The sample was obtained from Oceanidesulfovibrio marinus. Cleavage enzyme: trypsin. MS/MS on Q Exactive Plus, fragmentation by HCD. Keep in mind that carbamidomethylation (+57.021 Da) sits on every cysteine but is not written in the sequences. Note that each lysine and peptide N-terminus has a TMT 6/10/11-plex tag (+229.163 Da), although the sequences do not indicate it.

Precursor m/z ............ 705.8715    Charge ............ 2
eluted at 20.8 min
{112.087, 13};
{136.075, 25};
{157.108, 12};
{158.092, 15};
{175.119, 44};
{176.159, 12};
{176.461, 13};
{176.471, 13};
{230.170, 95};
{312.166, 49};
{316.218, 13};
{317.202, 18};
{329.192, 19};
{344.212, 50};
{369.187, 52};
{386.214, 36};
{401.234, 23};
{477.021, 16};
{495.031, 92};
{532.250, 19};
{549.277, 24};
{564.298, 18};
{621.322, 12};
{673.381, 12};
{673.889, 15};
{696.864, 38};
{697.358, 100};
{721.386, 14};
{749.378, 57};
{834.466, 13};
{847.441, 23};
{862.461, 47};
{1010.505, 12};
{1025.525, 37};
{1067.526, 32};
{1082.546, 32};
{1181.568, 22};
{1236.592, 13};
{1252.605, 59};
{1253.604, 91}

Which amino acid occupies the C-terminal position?
Arginine, i.e. R.

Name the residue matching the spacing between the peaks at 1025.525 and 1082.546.
A difference of 57.021 is observed; it matches glycine (G), residue mass 57.021.

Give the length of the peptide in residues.
The peptide has 11 residues.

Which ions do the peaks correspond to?
697.358  precursor-NH3^2
230.170  intact tag
749.378  b5
369.187  y4-NH3
344.212  b1
312.166  y3-NH3
862.461  b6
175.119  y1
696.864  precursor-H2O^2
1025.525  b7
386.214  y4
1082.546  b8
1067.526  y10
136.075  imm Y
549.277  y5
401.234  b2
847.441  y8
329.192  y3
532.250  y5-NH3
564.298  b3
158.092  y1-NH3
721.386  a5
316.218  a1
834.466  a6
112.087  imm R-NH3
621.322  b4
157.108  y1-H2O
1010.505  y9

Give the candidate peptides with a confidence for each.
- NGYGQIYGPGR | confident

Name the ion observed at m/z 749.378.
The ion observed at m/z 749.378 is b5. It represents the first 5 residues (NGYGQ), charge 1+.

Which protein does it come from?
Formate dehydrogenase-N subunit alpha (fdnG, A0ABX6NIA5), residues 819 to 829.

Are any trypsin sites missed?
Missed sites: 0.

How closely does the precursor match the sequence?
The calculated m/z equals 705.8700; accordingly, the error equals +2.1 ppm.